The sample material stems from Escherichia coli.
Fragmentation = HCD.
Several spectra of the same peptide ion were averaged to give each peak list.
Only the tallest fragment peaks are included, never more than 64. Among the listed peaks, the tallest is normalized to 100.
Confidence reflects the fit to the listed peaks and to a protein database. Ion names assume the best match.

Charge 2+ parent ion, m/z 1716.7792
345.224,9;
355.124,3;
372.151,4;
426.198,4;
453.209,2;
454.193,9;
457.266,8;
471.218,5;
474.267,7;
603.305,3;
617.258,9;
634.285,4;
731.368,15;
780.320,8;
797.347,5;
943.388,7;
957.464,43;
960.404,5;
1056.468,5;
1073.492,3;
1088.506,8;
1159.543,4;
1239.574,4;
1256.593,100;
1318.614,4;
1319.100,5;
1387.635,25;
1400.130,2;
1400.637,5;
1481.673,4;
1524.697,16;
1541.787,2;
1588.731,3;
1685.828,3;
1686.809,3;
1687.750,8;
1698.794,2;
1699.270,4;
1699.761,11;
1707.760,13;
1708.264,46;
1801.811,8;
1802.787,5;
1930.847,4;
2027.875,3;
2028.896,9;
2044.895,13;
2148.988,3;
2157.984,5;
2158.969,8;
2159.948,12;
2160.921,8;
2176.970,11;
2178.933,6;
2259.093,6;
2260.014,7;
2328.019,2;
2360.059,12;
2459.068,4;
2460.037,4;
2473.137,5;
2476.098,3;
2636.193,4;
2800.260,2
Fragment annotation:
- 345.22: y3
- 355.12: b3-17
- 372.15: b3
- 426.20: internal VYY
- 453.21: b4-18
- 454.19: b4-17
- 471.22: b4
- 474.27: y4
- 603.31: y5
- 617.26: b5-17
- 634.29: b5
- 731.37: y7
- 780.32: b6-17
- 797.35: b6
- 943.39: b7-17
- 957.46: y9
- 960.40: b7
- 1056.47: b8-17
- 1073.49: b8
- 1088.51: y10
- 1159.54: y11
- 1239.57: y12-17
- 1256.59: y12
- 1318.61: y23^2+
- 1319.10: y23^2+ 13C
- 1387.64: y13
- 1400.13: y24^2+
- 1400.64: y24^2+ 13C
- 1481.67: y25^2+
- 1524.70: y14
- 1687.75: y15
- 1707.76: p-18^2+
- 1708.26: p-17^2+
- 1801.81: y16
- 1802.79: y16 13C
- 1930.85: y17
- 2028.90: b16-17
- 2044.90: y18
- 2148.99: a17
- 2157.98: y19
- 2158.97: b17-18
- 2159.95: b17-17
- 2160.92: b17-17 13C
- 2176.97: b17
- 2328.02: b19-17
- 2360.06: y21
- 2459.07: b20-17
- 2460.04: b20-17 13C
- 2473.14: y22
- 2476.10: b20
- 2636.19: y23
Best candidate: QENVYYYITTLNENYHMPAMPEGAEEGIR (prob. 99%)
Modified residues: none
Elemental formula: C151H222N38O50S2
Calculated mass: 3431.5438 Da
Backbone bonds with an ion: 21 of 28
Organism: Escherichia coli
Stretches of unproven order: Q1-N3, P21-E22, G23-A24, G27-R29